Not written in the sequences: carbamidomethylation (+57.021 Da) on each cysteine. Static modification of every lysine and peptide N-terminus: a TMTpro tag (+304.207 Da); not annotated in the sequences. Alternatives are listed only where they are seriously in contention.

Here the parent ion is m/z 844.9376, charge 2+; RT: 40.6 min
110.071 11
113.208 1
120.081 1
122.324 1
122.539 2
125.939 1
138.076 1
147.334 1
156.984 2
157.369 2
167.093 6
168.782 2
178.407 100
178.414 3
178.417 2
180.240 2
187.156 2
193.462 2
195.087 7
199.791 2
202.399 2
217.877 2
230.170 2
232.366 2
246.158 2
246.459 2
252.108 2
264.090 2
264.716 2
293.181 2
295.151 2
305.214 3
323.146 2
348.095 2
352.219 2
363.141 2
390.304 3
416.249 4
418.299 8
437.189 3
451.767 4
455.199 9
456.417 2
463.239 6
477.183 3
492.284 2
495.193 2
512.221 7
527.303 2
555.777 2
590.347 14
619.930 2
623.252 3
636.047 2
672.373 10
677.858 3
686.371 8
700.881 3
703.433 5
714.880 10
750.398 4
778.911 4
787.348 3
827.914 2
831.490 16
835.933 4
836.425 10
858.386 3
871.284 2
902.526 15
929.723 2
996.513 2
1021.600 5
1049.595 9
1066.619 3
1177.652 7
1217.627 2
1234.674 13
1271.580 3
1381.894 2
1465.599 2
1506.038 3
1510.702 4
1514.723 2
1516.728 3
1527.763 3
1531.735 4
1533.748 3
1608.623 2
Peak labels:
b5 831.49
b6 902.53
b3 590.35
b9 1234.67
imm. H 110.07
p-NH3++ 836.43
b11++ 714.88
y5 455.20
b7 1049.60
b10++ 686.37
b1 418.30
internal GH 195.09
y6 512.22
b8 1177.65
internal GH-CO 167.09
a7 1021.60
b4 703.43
b13++ 778.91
b12++ 750.40
p-H2O++ 835.93
y13 1271.58
y8 787.35
a1 390.30
b10-NH3++ 677.86
y9 858.39
tag ion 305.21
y7-NH3 623.25
y6-NH3 495.19
internal QGH 323.15
internal GHG 252.11
imm. F 120.08
Sequence: IGDLQAFQGHGAGN
How sure: 0.99
Could also be: none found
Calculated monoisotopic mass: 1687.8603 Da
Backbone bonds with an ion: 12 of 13
Protein match: Amino acid transporter heavy chain SLC3A2 (SLC3A2, P08195)
Protein positions: 227-240
Taxon: Homo sapiens
Specificity: one end was not made by the enzyme
Residues the ladder does not order: G2-D3

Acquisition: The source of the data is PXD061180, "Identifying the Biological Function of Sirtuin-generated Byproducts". Species: Homo sapiens. Sample details: strain: HCT116; material: cell lysate; extract: soluble fraction after 48-58 °C heat gradient; multiplexed treatments: water control, O-acetyl-ADP-ribose, ADP-ribose, nicotinamide, NAD, AMP (1 mM each). The proteins had been digested by trypsin. These are HCD spectra acquired on Orbitrap Fusion Lumos.